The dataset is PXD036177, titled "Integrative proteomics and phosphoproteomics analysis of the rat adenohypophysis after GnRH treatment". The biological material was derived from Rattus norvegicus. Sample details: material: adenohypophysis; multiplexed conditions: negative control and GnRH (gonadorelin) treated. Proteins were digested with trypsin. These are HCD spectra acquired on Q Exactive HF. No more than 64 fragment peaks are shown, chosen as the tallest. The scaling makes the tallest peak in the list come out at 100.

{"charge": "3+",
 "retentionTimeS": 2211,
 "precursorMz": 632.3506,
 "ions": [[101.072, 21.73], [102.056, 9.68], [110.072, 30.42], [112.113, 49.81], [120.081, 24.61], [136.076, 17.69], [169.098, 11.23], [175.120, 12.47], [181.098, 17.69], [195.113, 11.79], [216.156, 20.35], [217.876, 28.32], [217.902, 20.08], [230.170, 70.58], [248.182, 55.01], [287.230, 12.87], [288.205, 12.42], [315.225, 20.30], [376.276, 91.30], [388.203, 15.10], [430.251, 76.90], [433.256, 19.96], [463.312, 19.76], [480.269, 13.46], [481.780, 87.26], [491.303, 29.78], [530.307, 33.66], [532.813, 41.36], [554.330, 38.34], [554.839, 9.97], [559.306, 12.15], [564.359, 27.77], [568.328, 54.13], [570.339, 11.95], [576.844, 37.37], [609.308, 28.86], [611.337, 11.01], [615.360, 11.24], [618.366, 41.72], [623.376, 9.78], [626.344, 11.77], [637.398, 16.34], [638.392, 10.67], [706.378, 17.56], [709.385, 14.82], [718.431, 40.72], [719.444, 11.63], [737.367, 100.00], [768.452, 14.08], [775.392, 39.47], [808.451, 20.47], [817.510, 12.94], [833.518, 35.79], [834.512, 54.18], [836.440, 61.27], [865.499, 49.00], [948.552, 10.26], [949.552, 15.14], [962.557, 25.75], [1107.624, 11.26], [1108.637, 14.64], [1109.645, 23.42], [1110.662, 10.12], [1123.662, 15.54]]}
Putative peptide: (tmt)-SYEQVPPPGFTSK(tmt)
ID confidence: 99%
Could also be: n/a
PTMs: a TMT 6/10/11-plex tag on the N-terminus and a TMT 6/10/11-plex tag on K13; Mass error: +3.0 ppm; Cleavages seen: 10 of 12; From protein: Tight junction protein ZO-1 (Tjp1, A0A0G2K2P5); Position in protein: 1197-1209; Precursor neutral mass: 1894.030 Da; Order not shown by the fragments: S1-Y2, G9-F10
Ions assigned: y1 +K(tmt) 376.276; y2 +S 463.312; y3 +T 564.359; y5 +GF 768.452; y6 +P 865.499; y6^2 433.256; y7 +P 962.557; y7^2 481.780; y8^2 +P 530.307; b2 +(tmt)-SY 480.269; b3 +E 609.308; b4 +Q 737.367; b5 +V 836.440; a5 808.451; p-H2O^3 626.344; immonium Q 101.072; immonium E 102.056; immonium F 120.081; immonium Y 136.076; cleaved tag 230.170